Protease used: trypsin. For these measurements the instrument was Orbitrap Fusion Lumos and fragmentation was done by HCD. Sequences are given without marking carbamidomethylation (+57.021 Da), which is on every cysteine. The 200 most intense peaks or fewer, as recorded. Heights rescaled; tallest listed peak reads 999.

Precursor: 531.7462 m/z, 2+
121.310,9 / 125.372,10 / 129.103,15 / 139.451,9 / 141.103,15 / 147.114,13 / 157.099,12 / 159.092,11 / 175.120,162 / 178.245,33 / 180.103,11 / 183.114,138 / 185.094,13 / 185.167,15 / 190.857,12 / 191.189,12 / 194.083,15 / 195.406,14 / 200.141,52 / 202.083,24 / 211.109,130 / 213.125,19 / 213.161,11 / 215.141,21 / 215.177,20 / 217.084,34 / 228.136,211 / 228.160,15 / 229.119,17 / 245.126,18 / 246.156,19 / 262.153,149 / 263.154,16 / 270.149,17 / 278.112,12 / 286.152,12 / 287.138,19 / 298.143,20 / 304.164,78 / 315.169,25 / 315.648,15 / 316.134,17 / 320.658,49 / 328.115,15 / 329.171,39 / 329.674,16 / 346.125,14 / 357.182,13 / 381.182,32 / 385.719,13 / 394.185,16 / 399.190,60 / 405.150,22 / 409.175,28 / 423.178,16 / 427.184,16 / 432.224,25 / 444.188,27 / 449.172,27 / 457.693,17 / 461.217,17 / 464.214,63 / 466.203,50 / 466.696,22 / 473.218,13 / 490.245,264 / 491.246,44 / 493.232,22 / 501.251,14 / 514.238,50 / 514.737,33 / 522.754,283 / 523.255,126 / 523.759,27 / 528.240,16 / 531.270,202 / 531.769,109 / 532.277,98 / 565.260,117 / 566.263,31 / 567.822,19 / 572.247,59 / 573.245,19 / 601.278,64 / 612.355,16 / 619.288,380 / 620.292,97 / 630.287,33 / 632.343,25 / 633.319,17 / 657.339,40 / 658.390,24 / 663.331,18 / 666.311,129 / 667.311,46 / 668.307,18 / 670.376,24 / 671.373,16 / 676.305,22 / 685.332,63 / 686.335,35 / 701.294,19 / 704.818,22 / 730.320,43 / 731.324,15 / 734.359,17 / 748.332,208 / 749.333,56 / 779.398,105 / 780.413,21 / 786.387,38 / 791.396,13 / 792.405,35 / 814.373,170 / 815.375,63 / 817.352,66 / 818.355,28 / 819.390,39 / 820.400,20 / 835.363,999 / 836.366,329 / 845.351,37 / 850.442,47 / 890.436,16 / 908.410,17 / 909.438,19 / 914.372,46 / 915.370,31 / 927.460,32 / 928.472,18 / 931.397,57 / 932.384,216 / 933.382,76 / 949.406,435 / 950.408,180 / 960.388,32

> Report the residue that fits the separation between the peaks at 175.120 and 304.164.
The peaks are 129.044 apart, matching glutamate (E) with residue mass 129.043.

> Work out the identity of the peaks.
y1 = 175.12; y2 = 304.16; y3 = 490.25; y4 = 619.29; y5 = 748.33; y6 = 835.36; y7 = 949.41; b2 = 228.14; b3 = 315.17; y2-H2O = 286.15; y2-NH3 = 287.14; y3-NH3 = 473.22; y4-H2O = 601.28; y5-H2O = 730.32; y6-H2O = 817.35; y7-H2O = 931.40; y7-NH3 = 932.38; y7-H2O^2+ = 466.20; y7-NH3^2+ = 466.70; b2-NH3 = 211.11; b3-NH3 = 298.14; b4-NH3 = 427.18; a2 = 200.14; internal-NS = 202.08; internal-SE = 217.08; internal-EW = 316.13; internal-SEE-H2O = 328.12; internal-SEE = 346.13; Imm-W = 159.09; y3 isotope = 491.25; y4 isotope = 620.29; y5-H2O isotope = 731.32; y5 isotope = 749.33; y6-H2O isotope = 818.36; y6 isotope = 836.37; y7-NH3 isotope = 933.38; y7 isotope = 950.41

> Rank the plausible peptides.
LNSEEWER, probability 0.99
Likely co-fragmented peptide: GDRDQLELTTSDSR, 3+, precursor 531.59. Ions: y2 = 262.15; b4 = 444.19; y4 = 464.21; y5 = 565.26; b5 = 572.25; y6 = 666.31; b6 = 685.33; y7 = 779.40; b7 = 814.37; b8 = 927.46